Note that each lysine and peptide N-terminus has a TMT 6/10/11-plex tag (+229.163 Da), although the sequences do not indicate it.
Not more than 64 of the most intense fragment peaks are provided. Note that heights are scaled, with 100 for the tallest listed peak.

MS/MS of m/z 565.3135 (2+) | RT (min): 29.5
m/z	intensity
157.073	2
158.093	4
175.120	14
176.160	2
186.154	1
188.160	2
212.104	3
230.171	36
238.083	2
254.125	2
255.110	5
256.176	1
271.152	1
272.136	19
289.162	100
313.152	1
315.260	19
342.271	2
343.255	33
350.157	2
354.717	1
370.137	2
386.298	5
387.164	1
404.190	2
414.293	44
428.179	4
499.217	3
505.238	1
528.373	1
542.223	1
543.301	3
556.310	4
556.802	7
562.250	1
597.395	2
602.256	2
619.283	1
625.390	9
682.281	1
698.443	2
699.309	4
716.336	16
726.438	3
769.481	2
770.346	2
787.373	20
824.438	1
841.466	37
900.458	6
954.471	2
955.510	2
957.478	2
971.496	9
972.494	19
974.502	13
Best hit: IAPNTDNR (confidence 99%)
Mods: only the fixed ones | Precursor mass error: +3.0 ppm | Cleavages seen: 7 of 7 | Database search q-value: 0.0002 | Protein match: Nuclear cap-binding protein subunit 2 (Cbp20, Q9V3L6) | Location: 147-154 | Organism: Drosophila melanogaster
Identified fragments: 289.162 = y2 | 414.293 = b2 | 841.466 = b6 | 230.171 = cleaved tag | 343.255 = b1 | 787.373 = y7 | 272.136 = y2-NH3 | 315.260 = a1 | 716.336 = y6 | 175.120 = y1 | 625.390 = b4 | 556.802 = prec-NH3^2 | 386.298 = a2 | 428.179 = internal-PNTD | 699.309 = y6-NH3 | 158.093 = y1-NH3 | 556.310 = prec-H2O^2 | 212.104 = internal-PN | 726.438 = b5 | 770.346 = y7-NH3 | 350.157 = y6-NH3^2 | 602.256 = y5-NH3 | 955.510 = b7 | 698.443 = a5 | 597.395 = a4 | 404.190 = y3 | 387.164 = y3-NH3 | 505.238 = y4 | 313.152 = internal-PNT | 271.152 = y2-H2O | 619.283 = y5 | 542.223 = internal-PNTDN | 824.438 = b6-NH3

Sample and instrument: Sample origin: Drosophila melanogaster. Sample conditions: run type: fraction series; strain: w1118; material: thorax (skeletal muscle), male; mixed conditions: age 1 week and 8 weeks; fraction: 15. Proteins were cut into peptides with trypsin. MS2 spectra: HCD, acquired on Orbitrap Fusion.